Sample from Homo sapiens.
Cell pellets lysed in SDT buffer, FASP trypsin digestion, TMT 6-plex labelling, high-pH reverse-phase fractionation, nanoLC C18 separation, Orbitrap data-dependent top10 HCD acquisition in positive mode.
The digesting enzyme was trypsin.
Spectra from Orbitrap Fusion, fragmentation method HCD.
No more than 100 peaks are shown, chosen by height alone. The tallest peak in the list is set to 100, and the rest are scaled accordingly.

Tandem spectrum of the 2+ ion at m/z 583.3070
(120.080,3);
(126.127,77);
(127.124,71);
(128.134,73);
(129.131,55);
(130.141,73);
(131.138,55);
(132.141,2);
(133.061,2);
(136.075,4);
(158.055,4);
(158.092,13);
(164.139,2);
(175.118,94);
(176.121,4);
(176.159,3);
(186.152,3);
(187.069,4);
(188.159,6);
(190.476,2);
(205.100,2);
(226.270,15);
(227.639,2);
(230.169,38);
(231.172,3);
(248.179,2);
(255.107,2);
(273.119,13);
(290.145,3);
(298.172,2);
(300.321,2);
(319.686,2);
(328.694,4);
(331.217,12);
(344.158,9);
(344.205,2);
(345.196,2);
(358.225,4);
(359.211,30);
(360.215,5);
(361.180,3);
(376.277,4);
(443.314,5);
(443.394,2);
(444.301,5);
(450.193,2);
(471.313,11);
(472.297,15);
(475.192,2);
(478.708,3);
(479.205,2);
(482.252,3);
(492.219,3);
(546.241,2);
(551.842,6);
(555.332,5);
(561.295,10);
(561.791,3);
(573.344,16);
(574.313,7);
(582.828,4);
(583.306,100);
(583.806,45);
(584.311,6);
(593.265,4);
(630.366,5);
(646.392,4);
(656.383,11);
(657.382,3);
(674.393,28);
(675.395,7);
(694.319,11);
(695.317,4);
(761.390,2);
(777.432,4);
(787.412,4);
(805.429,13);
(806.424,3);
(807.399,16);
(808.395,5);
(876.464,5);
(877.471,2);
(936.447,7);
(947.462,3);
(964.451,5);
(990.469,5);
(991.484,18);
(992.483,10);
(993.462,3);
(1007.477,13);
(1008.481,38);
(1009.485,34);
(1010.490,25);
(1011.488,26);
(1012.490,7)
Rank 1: [+229.1629]-EITTMADR
Match confidence: confident
Competing matches: none
PTMs: a TMT 6/10/11-plex tag on the N-terminus; Molecular formula: C45[13C]4H85N12[15N]O17S; Calculated monoisotopic mass: 1164.6012 Da; Explained intensity: 75%; From protein: Transcription initiation factor IIB (GTF2B, Q00403); Species: Homo sapiens; Neutral mass: 1164.599 Da; Order taken from the database: none
Annotation: 126.127: reporter ion, 127.124: reporter ion, 128.134: reporter ion, 129.131: reporter ion, 130.141: reporter ion, 131.138: reporter ion, 132.141: reporter ion M+1, 158.092: y1-NH3, 175.118: y1, 176.121: y1 M+1, 187.069: AD internal, 230.169: whole tag, 231.172: whole tag M+1, 273.119: y2-NH3, 290.145: y2, 331.217: a1, 344.158: y3-NH3, 359.211: b1, 360.215: b1 M+1, 361.180: y3, 444.301: a2, 472.297: b2, 475.192: y4-NH3, 492.219: y4, 555.332: b3-H2O, 573.344: b3, 583.306: prec 2+, 583.806: prec 2+ M+1, 584.311: prec 2+ M+2, 593.265: y5, 646.392: a4, 656.383: b4-H2O, 657.382: b4-H2O M+1, 674.393: b4, 675.395: b4 M+1, 694.319: y6, 695.317: y6 M+1, 777.432: a5, 787.412: b5-H2O, 805.429: b5, 807.399: y7, 876.464: b6, 877.471: b6 M+1, 991.484: b7, 992.483: b7 M+1